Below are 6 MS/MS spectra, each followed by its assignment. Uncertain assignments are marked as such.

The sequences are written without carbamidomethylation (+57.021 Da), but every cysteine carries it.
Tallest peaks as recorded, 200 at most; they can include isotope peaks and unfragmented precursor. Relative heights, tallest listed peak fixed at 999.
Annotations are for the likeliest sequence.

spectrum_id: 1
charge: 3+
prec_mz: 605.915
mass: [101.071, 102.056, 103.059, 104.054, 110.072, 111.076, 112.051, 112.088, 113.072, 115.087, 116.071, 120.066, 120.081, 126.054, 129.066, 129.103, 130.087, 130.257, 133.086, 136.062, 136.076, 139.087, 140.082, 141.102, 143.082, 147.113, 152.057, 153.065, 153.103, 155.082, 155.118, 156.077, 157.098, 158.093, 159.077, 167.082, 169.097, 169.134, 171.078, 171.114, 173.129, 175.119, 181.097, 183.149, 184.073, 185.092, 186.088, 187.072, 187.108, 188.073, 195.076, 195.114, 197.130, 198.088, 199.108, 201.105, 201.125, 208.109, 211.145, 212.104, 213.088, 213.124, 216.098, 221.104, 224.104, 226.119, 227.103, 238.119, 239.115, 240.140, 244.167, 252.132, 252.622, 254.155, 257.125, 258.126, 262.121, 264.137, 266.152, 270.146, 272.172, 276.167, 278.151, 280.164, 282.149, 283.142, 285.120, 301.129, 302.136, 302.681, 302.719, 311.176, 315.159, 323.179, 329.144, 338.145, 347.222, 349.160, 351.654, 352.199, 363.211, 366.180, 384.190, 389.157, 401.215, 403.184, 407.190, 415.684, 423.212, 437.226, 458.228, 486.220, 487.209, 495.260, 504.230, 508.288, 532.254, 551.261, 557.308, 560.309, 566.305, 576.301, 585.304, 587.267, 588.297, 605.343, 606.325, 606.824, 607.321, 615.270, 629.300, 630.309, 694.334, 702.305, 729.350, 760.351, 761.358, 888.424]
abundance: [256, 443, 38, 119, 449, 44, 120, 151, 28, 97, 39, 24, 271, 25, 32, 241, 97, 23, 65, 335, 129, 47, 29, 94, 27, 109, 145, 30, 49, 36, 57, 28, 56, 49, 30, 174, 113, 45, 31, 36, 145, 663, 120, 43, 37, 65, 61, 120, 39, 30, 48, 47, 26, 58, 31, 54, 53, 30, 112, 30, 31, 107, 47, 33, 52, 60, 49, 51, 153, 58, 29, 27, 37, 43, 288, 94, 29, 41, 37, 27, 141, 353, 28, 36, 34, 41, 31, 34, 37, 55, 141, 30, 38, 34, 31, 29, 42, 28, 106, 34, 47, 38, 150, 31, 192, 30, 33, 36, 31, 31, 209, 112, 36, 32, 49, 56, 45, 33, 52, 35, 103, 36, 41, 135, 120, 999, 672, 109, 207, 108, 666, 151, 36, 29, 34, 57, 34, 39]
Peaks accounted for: 175.119 y1 | 401.215 y3 | 532.254 y4 | 629.300 y5 | 315.159 y5^2+ | 760.351 y6 | 888.424 y7 | 158.093 y1-17 | 384.190 y3-17 | 487.209 b4-98 | 615.270 b5-98 | 702.305 b6-98 | 351.654 b6-98^2+ | 415.684 b7-98^2+ | 101.071 Q immonium | 102.056 E immonium | 104.054 M immonium | 112.088 R-17 immonium | 103.059 E immonium isotope | 630.309 y5 isotope | 761.358 y6 isotope
Best candidate: RM(ox)NS(ph)QSQQMPMPER [toss-up] / RM(ox)NSQS(ph)QQMPMPER [long shot]

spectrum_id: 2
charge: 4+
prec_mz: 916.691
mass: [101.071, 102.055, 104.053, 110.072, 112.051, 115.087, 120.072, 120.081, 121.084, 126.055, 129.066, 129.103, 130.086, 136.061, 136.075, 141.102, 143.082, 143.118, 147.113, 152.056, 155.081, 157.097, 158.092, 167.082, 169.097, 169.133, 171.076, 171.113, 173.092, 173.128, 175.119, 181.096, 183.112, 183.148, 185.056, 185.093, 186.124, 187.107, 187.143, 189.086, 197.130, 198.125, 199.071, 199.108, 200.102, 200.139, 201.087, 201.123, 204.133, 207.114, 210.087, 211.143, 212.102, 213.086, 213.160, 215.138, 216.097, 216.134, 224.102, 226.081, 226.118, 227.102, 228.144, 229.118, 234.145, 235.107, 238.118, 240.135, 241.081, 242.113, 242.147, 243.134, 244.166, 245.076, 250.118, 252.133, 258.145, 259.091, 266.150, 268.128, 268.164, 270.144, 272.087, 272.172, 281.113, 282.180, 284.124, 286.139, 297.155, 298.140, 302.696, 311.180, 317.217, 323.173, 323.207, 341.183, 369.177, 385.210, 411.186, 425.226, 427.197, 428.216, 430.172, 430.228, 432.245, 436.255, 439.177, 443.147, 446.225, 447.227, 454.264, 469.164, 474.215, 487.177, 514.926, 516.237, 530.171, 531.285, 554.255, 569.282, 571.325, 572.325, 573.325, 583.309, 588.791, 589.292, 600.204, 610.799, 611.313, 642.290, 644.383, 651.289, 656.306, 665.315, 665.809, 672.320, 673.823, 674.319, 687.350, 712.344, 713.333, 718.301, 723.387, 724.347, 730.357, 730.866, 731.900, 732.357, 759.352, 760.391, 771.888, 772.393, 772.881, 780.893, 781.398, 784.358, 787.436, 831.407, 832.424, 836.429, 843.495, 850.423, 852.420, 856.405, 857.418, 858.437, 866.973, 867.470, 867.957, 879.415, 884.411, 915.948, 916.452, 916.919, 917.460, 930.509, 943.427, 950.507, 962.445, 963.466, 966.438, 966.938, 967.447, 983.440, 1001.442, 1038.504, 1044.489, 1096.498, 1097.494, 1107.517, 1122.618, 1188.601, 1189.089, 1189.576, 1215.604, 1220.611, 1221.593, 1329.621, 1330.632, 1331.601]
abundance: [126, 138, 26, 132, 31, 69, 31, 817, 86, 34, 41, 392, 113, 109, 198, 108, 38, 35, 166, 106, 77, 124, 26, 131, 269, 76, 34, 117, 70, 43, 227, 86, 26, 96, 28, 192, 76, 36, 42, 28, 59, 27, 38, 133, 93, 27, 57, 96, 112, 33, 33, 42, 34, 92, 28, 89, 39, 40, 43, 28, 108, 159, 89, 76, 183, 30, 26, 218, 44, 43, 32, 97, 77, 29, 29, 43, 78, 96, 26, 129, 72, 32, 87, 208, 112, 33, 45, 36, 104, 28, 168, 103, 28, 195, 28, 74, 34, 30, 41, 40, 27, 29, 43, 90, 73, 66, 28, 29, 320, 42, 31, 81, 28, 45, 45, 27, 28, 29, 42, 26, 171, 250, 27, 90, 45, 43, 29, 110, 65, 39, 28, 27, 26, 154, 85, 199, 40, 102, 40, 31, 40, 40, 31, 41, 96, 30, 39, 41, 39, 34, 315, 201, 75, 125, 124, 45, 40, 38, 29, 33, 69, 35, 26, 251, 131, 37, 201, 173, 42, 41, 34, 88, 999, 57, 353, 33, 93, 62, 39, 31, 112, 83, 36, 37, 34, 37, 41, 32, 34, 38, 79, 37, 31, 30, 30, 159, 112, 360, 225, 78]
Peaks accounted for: no ion series assigned
Best candidate: no reliable match

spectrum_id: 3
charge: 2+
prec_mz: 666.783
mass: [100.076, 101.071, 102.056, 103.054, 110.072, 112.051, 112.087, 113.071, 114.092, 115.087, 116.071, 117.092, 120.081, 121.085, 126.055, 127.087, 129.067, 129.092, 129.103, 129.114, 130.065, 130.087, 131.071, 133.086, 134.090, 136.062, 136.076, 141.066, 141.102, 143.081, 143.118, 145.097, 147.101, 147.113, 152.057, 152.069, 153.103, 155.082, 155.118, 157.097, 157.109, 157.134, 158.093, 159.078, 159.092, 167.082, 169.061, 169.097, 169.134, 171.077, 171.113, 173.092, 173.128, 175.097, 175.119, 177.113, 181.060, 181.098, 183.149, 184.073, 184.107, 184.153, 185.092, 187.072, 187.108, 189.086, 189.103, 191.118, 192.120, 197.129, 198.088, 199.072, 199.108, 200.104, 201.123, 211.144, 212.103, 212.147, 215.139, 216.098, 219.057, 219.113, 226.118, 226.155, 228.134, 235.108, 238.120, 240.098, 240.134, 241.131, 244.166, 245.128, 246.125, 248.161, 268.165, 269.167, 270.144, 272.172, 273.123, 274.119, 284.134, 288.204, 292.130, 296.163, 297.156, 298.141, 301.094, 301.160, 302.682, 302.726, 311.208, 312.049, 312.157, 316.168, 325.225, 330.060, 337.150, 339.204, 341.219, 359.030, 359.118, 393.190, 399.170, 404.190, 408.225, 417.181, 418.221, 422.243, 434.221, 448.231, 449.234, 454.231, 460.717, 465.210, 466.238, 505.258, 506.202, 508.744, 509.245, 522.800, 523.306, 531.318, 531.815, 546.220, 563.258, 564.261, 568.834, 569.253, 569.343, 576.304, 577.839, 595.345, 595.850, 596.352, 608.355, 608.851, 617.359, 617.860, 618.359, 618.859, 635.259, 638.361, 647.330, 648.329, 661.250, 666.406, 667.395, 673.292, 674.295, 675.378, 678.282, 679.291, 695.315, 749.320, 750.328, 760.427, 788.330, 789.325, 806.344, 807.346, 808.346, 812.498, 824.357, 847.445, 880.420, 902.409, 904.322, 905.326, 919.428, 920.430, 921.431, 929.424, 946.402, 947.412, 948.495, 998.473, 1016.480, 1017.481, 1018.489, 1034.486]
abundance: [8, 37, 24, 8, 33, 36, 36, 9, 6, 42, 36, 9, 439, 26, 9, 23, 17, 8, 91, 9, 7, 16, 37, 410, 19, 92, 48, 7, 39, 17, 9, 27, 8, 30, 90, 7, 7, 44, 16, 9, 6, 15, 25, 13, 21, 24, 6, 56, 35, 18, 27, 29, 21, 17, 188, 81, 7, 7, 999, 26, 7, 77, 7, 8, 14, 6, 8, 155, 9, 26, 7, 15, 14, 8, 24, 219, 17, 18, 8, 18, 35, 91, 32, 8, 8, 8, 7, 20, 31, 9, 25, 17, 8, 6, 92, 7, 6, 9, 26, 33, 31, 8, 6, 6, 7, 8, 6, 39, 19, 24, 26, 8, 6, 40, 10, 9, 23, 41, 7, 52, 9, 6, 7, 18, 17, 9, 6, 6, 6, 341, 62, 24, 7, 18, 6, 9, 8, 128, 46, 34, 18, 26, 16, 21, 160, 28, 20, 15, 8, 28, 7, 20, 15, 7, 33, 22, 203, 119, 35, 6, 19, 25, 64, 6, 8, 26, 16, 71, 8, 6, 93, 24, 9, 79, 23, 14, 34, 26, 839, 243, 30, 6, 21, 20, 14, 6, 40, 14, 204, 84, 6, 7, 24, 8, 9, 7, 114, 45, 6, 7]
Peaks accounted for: 175.119 y1 | 904.322 y8 | 219.113 b2 | 316.168 b3 | 157.109 y1-18 | 158.093 y1-17 | 301.160 y3-98 | 448.231 y4-98 | 563.258 y5-98 | 678.282 y6-98 | 749.320 y7-98 | 806.344 y8-98 | 919.428 y9-98 | 1016.480 y10-98 | 508.744 y10-98^2+ | 191.118 a2 | 101.071 GA-28 internal | 129.067 GA internal | 141.102 AP-28 internal | 143.118 IG-28 internal | 159.078 AD-28 internal | 169.097 AP internal | 171.113 IG internal | 183.149 PI-28 internal | 187.072 AD internal | 211.144 PI internal | 268.165 PIG internal | 339.204 APIG internal | 359.118 GADD internal | 454.231 PIGAD internal | 569.253 PIGADD internal | 112.087 R-17 immonium | 120.081 F immonium | 129.114 R immonium | 121.085 F immonium isotope | 184.153 PI-28 internal isotope | 192.120 a2 isotope | 212.147 PI internal isotope | 269.167 PIG internal isotope | 449.234 y4-98 isotope | 509.245 y10-98^2+ isotope | 564.261 y5-98 isotope | 679.291 y6-98 isotope | 750.328 y7-98 isotope | 807.346 y8-98 isotope | 808.346 y8-98 2nd isotope | 905.326 y8 isotope | 920.430 y9-98 isotope | 921.431 y9-98 2nd isotope | 1017.481 y10-98 isotope | 1018.489 y10-98 2nd isotope
Best candidate: FAPIGADDFGS(ph)R [near certain]
Residues the ladder does not order: F1-A2, G5-S11

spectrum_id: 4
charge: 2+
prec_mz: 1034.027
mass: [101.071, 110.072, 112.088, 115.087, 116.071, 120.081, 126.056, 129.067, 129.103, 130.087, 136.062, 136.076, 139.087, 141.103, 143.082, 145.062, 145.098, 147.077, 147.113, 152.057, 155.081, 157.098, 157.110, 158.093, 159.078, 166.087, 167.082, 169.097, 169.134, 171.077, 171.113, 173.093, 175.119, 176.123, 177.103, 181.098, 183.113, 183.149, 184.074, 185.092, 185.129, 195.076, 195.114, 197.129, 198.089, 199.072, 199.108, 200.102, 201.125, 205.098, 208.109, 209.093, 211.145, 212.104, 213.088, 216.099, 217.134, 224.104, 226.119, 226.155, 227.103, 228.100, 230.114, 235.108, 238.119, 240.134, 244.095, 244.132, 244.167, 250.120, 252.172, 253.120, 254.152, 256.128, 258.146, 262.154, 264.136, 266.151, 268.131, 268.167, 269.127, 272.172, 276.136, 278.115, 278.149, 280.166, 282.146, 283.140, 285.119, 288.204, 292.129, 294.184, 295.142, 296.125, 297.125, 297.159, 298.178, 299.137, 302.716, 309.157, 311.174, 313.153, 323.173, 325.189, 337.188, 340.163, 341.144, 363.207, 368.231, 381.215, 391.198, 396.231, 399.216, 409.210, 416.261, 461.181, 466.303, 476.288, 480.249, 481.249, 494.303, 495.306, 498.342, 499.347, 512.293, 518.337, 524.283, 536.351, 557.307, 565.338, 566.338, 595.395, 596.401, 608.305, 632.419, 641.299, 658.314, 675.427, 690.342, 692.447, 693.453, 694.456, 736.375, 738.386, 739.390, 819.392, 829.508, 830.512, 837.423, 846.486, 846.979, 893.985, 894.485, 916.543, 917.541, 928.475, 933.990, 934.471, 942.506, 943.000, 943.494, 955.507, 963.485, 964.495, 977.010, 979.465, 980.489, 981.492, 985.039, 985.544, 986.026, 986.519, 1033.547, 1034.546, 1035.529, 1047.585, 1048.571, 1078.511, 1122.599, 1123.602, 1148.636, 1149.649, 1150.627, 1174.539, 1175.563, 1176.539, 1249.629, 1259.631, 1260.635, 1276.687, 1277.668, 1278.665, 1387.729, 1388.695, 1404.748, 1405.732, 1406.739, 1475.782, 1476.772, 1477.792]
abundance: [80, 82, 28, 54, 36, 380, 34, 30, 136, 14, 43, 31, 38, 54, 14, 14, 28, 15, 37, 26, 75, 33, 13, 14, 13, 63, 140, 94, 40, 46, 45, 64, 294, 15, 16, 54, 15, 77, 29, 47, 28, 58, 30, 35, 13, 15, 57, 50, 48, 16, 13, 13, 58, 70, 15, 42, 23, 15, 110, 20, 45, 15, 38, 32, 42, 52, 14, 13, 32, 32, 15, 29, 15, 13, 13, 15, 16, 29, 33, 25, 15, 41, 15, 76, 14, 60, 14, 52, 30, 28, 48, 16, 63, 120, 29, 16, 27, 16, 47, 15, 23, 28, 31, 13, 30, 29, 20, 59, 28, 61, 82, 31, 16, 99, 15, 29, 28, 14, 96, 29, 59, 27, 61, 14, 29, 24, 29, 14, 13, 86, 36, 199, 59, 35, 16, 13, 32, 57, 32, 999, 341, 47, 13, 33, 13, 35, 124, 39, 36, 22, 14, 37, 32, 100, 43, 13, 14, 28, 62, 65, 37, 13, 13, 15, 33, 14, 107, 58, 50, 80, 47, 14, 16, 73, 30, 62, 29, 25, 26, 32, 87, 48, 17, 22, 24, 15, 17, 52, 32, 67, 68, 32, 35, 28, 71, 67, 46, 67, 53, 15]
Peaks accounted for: 175.119 y1 | 288.204 y2 | 498.342 y4 | 595.395 y5 | 692.447 y6 | 829.508 y7 | 916.543 y8 | 1047.585 y9 | 1148.636 y10 | 1276.687 y11 | 1404.748 y12 | 1475.782 y13 | 738.386 y13^2+ | 893.985 y16^2+ | 157.110 y1-18 | 158.093 y1-17 | 675.427 y6-17 | 1387.729 y12-17 | 183.113 b2-98 | 280.166 b3-98 | 381.215 b4-98 | 461.181 b4-18 | 494.303 b5-98 | 565.338 b6-98 | 736.375 b14-98^2+ | 985.039 p-98^2+ | 171.113 PT-28 internal | 181.098 PT-18 internal | 183.149 PL-28 internal | 185.129 LA internal | 195.114 PP internal | 199.108 PT internal | 200.102 AQ internal | 211.145 PL internal | 212.104 QT-18 internal | 230.114 QT internal | 518.337 PPPLL internal | 101.071 Q immonium | 110.072 H immonium | 112.088 R-17 immonium | 176.123 y1 isotope | 495.306 b5-98 isotope | 499.347 y4 isotope | 566.338 b6-98 isotope | 596.401 y5 isotope | 693.453 y6 isotope | 694.456 y6 2nd isotope | 830.512 y7 isotope | 894.485 y16^2+ isotope | 917.541 y8 isotope | 985.544 p-98^2+ isotope | 1048.571 y9 isotope | 1149.649 y10 isotope | 1405.732 y12 isotope | 1406.739 y12 2nd isotope | 1476.772 y13 isotope | 1477.792 y13 2nd isotope
Best candidate: IS(ph)PTLAQQTMSHPPPLLR [likely] / ISPT(ph)LAQQTMSHPPPLLR [long shot]

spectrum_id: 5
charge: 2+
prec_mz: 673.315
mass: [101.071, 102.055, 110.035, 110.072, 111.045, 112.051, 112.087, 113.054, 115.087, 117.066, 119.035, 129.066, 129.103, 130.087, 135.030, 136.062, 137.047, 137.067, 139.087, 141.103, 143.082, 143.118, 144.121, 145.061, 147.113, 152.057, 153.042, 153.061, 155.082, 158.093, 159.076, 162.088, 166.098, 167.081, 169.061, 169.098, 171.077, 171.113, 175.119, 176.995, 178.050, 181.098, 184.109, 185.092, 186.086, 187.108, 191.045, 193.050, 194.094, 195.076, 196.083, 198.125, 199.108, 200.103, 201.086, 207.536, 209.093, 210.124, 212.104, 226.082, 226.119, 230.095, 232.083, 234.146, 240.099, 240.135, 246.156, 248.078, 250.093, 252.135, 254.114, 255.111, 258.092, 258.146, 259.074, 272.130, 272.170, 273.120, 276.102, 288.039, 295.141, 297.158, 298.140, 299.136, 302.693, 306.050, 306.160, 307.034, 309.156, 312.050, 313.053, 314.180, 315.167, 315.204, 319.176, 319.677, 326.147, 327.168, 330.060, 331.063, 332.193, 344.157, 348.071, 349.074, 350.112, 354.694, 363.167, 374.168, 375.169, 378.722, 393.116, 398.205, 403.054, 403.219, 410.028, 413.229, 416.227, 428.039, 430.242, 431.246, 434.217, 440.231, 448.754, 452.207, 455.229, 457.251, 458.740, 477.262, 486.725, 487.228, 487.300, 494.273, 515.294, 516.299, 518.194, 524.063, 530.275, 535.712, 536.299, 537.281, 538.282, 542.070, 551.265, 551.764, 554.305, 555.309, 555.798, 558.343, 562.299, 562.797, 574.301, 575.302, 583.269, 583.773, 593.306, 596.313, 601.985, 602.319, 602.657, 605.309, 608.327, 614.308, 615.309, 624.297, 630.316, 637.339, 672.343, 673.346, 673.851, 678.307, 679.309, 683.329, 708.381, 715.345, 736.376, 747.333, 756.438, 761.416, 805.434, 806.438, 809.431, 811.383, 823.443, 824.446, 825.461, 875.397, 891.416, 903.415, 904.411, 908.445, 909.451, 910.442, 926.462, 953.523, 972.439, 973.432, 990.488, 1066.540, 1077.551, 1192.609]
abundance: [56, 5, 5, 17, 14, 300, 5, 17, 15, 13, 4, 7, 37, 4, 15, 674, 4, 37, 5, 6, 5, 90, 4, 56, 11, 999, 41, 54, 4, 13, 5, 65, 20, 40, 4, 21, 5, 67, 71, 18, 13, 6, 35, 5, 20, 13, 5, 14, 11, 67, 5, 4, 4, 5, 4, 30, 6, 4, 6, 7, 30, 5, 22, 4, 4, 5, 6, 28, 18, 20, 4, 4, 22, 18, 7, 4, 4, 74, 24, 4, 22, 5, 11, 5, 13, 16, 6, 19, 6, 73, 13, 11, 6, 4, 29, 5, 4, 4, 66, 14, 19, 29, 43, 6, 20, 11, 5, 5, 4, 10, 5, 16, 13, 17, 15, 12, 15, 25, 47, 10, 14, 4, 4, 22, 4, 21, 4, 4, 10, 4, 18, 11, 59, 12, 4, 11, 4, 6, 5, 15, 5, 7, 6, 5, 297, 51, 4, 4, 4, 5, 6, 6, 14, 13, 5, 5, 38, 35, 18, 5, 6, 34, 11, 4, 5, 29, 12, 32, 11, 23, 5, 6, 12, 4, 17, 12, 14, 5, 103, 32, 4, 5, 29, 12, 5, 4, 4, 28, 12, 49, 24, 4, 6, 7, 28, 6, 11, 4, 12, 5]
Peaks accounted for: 175.119 y1 | 246.156 y2 | 457.251 y4 | 554.305 y5 | 903.415 y8 | 452.207 y8^2+ | 171.113 b2 | 258.146 b3 | 315.167 b4 | 158.093 y1-17 | 440.231 y4-17 | 537.281 y5-17 | 637.339 y6-98 | 319.176 y6-98^2+ | 708.381 y7-98 | 354.694 y7-98^2+ | 805.434 y8-98 | 403.219 y8-98^2+ | 1077.551 y11-98 | 240.135 b3-18 | 297.158 b4-18 | 593.306 b7-18 | 143.118 a2 | 101.071 Q immonium | 112.087 R-17 immonium | 144.121 a2 isotope | 319.677 y6-98^2+ isotope | 538.282 y5-17 isotope | 555.309 y5 isotope | 806.438 y8-98 isotope | 904.411 y8 isotope
Best candidate: AVSGQPAT(ph)PPNAR [near certain]
Residues the ladder does not order: A1-V2, P6-T8, P10-N11

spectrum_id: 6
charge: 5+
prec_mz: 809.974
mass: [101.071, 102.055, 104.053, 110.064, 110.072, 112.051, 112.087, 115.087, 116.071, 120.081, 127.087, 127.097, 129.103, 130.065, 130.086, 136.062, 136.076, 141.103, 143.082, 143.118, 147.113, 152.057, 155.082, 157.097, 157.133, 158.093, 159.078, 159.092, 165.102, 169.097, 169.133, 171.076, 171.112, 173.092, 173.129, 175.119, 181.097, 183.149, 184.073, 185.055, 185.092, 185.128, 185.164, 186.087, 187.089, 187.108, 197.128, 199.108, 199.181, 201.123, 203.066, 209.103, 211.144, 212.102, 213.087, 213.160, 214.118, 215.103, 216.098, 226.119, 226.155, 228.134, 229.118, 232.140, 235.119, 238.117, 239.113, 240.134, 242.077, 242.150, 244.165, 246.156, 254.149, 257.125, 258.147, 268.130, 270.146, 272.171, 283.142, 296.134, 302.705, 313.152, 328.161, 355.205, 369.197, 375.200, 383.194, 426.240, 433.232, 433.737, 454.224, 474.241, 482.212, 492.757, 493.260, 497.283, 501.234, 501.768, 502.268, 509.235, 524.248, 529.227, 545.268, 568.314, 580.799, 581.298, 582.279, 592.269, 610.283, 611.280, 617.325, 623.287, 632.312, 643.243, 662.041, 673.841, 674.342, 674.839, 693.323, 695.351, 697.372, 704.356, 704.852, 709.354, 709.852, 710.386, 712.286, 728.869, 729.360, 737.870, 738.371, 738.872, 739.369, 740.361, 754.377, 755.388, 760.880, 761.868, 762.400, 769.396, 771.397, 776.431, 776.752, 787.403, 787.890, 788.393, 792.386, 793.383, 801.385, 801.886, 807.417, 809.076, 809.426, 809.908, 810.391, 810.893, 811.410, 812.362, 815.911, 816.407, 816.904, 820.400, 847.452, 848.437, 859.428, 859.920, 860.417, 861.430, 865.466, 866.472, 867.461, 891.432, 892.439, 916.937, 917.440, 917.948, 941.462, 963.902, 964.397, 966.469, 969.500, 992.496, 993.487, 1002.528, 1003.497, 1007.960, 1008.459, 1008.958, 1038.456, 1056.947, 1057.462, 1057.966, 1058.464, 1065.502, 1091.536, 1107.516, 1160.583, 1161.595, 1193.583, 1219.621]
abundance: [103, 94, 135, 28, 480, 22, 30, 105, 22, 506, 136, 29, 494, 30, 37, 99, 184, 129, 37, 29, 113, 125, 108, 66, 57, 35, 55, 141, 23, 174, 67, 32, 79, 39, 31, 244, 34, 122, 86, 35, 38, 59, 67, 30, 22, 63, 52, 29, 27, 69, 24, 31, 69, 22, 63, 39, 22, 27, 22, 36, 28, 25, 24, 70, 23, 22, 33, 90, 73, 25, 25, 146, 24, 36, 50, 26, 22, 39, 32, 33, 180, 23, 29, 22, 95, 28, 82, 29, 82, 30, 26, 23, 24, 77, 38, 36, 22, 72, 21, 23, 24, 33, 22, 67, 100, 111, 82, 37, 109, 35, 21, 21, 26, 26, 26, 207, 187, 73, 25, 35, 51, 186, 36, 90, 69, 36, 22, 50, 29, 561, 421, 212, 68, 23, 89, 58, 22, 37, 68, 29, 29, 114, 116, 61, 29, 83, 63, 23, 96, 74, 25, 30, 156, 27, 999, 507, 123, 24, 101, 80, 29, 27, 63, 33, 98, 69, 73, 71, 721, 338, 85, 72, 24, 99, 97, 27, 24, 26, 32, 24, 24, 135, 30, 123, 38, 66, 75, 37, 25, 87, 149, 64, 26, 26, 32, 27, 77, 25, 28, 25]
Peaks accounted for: no ion series assigned
Best candidate: not identified

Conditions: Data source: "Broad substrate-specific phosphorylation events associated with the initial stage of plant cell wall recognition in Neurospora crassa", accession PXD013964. The sample is from Neurospora crassa. Run on Q Exactive.